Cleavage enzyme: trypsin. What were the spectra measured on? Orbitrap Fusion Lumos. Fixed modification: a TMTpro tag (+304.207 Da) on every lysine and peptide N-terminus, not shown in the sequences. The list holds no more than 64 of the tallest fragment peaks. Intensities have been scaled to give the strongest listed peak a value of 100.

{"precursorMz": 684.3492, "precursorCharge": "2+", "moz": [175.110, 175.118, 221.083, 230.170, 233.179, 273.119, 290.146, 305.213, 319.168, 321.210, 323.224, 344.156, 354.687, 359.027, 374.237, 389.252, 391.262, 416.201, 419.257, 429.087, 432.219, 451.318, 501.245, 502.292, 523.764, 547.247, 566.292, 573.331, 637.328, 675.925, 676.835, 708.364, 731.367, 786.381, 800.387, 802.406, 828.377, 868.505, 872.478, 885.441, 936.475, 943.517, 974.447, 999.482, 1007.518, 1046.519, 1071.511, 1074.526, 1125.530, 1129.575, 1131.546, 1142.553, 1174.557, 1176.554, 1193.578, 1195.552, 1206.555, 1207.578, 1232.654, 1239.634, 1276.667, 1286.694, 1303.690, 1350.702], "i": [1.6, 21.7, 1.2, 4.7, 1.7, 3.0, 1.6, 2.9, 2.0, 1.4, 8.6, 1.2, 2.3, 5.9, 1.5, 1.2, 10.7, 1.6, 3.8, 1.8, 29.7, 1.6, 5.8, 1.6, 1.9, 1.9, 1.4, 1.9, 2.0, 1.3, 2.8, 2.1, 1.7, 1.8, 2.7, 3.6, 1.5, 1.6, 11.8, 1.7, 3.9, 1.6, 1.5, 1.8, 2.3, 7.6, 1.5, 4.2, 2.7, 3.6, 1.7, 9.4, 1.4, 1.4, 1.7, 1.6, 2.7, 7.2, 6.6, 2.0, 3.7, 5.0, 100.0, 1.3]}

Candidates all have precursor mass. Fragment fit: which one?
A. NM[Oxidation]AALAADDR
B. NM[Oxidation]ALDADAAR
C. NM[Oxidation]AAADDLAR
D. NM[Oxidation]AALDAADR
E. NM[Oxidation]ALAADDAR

Answer: D
Matched b and y ion counts: 10 for A, 9 for B, 8 for C, 13 for D and 9 for E.

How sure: near certain, 99%
Peaks accounted for: 175.118 (y1), 273.119 (y2-NH3), 290.146 (y2), 305.213 (cleaved tag), 344.156 (y3-NH3), 391.262 (a1), 419.257 (b1), 432.219 (y4), 502.292 (b2-CH4SO), 547.247 (y5), 566.292 (b2), 573.331 (b3-CH4SO), 637.328 (b3), 708.364 (b4), 731.367 (y7), 802.406 (y8), 872.478 (b6-CH4SO), 885.441 (y9-CH4SO), 936.475 (b6), 943.517 (b7-CH4SO), 1007.518 (b7), 1129.575 (b9-CH4SO), 1176.554 (b9-NH3), 1193.578 (b9)